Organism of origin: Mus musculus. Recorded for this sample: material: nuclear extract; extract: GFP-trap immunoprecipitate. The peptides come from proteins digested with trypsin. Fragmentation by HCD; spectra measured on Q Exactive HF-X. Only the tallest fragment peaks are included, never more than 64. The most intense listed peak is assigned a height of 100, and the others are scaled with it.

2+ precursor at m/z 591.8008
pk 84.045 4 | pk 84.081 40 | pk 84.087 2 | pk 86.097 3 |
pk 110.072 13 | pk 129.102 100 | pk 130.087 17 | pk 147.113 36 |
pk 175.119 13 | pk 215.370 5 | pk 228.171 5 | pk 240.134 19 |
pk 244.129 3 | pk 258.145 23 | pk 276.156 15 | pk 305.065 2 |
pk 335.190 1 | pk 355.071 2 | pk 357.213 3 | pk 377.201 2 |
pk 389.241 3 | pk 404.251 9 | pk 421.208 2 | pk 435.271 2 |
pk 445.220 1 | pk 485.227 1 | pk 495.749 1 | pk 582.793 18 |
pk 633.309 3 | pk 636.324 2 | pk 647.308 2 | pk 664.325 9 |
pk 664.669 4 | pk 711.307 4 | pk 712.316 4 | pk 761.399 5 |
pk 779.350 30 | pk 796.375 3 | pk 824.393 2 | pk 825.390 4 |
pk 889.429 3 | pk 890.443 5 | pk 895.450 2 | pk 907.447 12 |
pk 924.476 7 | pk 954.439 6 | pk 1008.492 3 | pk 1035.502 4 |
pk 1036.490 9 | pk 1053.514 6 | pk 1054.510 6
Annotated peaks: 147.113 is y1 +K, 276.156 is y2 +E, 404.251 is y3 +K, 895.450 is y8, 664.325 is b6, 779.350 is b7 +D, 907.447 is b8 +K, 1036.490 is b9 +E, 129.102 is y1-H2O, 130.087 is y1-NH3, 258.145 is y2-H2O, 889.429 is b8-H2O, 445.220 is b8-H2O++, 1008.492 is a9, 582.793 is p-H2O++, 84.045 is imm E-H2O, 84.081 is imm K-NH3
Proposed sequence: MRGTFADKEK, 0.99
Elemental formula: C50H83N15O16S
Precursor mass error: +0.6 ppm
Intensity explained: 69%
Bond coverage: 5 of 9
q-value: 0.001
Protein's organism: Mus musculus
Precursor neutral mass: 1181.587 Da
Stretches of unproven order: M1-R2, G3-A6